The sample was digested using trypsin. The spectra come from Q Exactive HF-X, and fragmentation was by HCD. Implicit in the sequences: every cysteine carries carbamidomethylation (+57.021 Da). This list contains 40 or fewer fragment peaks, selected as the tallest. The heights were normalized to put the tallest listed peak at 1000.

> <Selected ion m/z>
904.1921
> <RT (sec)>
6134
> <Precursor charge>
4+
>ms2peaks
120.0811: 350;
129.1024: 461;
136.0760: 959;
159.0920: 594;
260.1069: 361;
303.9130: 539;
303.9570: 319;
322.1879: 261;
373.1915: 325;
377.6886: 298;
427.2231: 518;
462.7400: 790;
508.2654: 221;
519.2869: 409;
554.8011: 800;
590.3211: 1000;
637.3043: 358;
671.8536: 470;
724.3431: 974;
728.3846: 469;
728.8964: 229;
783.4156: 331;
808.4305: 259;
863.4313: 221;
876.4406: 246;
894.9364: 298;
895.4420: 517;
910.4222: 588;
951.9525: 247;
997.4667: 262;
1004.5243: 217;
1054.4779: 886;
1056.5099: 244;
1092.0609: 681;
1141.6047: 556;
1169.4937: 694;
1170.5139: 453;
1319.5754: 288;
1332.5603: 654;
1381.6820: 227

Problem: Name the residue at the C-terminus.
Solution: Arginine, R.

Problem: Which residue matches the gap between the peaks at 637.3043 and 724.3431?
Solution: The separation is 87.0388, consistent with serine (S) at residue mass 87.0320.

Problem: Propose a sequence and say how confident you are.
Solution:
- KGVTACHVALAAYLCGKPDVAVYDGSWSEWFR (prob. 0.99)

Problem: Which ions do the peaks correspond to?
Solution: b12^2+ at 590.3211, y5 at 724.3431, imm Y at 136.0760, y8 at 1054.4779, b11^2+ at 554.8011, b9^2+ at 462.7400, y9 at 1169.4937, b21^2+ at 1092.0609, y10 at 1332.5603, imm W at 159.0920, y6 at 910.4222, b22^2+ at 1141.6047, b8^2+ at 427.2231, b13^2+ at 671.8536, b14^2+ at 728.3846, b10^2+ at 519.2869, y4 at 637.3043, imm F at 120.0811, b7^2+ at 377.6886, y7 at 997.4667, y2 at 322.1879, y3 at 508.2654

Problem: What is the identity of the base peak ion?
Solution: The annotation at m/z 590.3211 is b12^2+, which stands for the first 12 residues (KGVTACHVALAA), charge 2+.

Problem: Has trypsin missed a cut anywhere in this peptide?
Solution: 1 left uncut: after K1.